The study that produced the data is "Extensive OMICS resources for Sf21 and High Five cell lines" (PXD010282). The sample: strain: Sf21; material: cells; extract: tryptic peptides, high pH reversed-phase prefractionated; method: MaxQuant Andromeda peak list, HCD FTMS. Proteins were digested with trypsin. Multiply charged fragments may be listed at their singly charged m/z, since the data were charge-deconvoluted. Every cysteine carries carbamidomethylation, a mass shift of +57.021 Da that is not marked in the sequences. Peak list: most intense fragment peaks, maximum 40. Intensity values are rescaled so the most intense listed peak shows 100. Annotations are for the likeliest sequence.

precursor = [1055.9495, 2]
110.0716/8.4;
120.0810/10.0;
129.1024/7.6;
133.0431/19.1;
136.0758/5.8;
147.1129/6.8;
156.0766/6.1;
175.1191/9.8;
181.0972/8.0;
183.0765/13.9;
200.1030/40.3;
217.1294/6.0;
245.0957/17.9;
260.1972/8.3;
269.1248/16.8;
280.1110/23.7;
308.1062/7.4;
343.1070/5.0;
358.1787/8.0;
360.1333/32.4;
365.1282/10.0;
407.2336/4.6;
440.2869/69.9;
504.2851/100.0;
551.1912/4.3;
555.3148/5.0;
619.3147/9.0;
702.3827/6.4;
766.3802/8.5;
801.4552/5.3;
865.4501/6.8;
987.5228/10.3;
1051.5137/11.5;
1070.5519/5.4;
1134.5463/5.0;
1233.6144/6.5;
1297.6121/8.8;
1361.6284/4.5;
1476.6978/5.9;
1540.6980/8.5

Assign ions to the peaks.
120.0810 is immonium F | 129.1024 is y1-H2O | 133.0431 is immonium C(cam) | 136.0758 is immonium Y | 147.1129 is y1 | 183.0765 is b2-NH3 | 200.1030 is b2 | 245.0957 is internal-PM(+15.99) | 260.1972 is y2 | 280.1110 is internal-CF-CO | 308.1062 is internal-CF | 343.1070 is b3-NH3 | 358.1787 is internal-PM(+15.99)L | 360.1333 is b3 | 365.1282 is internal-CFG | 407.2336 is y3 | 440.2869 is y4-CH4SO | 504.2851 is y4 | 555.3148 is y5-CH4SO | 619.3147 is y5 | 702.3827 is y6-CH4SO | 766.3802 is y6 | 801.4552 is y7-CH4SO | 865.4501 is y7 | 987.5228 is y9-CH4SO | 1051.5137 is y9 | 1134.5463 is y10-CH4SO | 1297.6121 is y11-CH4SO | 1540.6980 is y14-CH4SO

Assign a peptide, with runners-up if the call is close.
AQCFGGEYM(+15.99)GEVFDPM(+15.99)LK
Est. probability: 99%

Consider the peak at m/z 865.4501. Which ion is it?
m/z 865.4501 is assigned as y7, that is, the last 7 residues (VFDPMLK), charge 1+.

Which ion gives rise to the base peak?
The ion y4 gives the peak at m/z 504.2851; it corresponds to the last 4 residues (PMLK), charge 1+.